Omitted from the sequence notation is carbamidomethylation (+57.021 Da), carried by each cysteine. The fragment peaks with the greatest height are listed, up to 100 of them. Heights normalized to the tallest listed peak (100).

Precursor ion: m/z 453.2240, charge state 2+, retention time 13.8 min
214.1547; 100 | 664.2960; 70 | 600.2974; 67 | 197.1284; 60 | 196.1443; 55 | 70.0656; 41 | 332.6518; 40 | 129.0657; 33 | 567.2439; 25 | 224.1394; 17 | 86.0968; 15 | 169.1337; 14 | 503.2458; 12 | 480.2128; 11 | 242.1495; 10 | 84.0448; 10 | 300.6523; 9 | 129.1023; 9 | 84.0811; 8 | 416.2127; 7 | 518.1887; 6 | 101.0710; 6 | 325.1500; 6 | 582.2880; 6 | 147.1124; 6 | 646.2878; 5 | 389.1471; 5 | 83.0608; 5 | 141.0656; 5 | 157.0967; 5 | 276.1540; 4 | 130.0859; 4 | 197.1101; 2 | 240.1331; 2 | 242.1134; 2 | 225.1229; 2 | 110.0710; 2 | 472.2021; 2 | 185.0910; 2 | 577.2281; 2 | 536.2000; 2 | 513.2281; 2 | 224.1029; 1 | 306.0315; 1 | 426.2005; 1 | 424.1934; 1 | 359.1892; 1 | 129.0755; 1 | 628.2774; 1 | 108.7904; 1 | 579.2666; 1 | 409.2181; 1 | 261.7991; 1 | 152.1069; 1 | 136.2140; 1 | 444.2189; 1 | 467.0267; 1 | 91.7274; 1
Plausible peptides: {"QIPSGM[Oxidation]EK": 0.99}
Mods: oxidation on M6
Monoisotopic mass: 904.4324 Da
Matched intensity: 70%
Cleavages seen: 5 of 7
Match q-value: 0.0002
Observed mass: 904.433 Da
Order not shown by the fragments: Q1-I2, G5-M6
Peak annotations: [(214.1547, "a2"), (664.2960, "y6"), (600.2974, "y6-CH4SO"), (70.0656, "imm P"), (332.6518, "y6++"), (567.2439, "y5"), (224.1394, "b2-H2O"), (86.0968, "imm L/I"), (503.2458, "y5-CH4SO"), (480.2128, "y4"), (242.1495, "b2"), (84.0448, "imm E-H2O"), (300.6523, "y6-CH4SO++"), (129.1023, "y1-H2O"), (84.0811, "imm K-NH3"), (416.2127, "y4-CH4SO"), (518.1887, "int. PSGM[Oxidation]E"), (101.0710, "a1"), (147.1124, "y1"), (646.2878, "y6-H2O"), (389.1471, "int. PSGM[Oxidation]"), (157.0967, "int. PS-CO"), (276.1540, "y2"), (130.0859, "y1-NH3"), (242.1134, "int. PSG"), (225.1229, "b2-NH3"), (185.0910, "int. PS"), (224.1029, "int. PSG-H2O"), (359.1892, "y3-CH4SO"), (444.2189, "parent-H2O++")]

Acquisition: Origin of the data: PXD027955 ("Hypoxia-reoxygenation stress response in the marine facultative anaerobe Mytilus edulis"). The sample derives from Mytilus edulis. Sample details: material: digestive gland mitochondria; extract: phosphoprotein enrichment; treatment: normoxic control. The proteins underwent trypsin digestion. What were the spectra measured on? Q Exactive.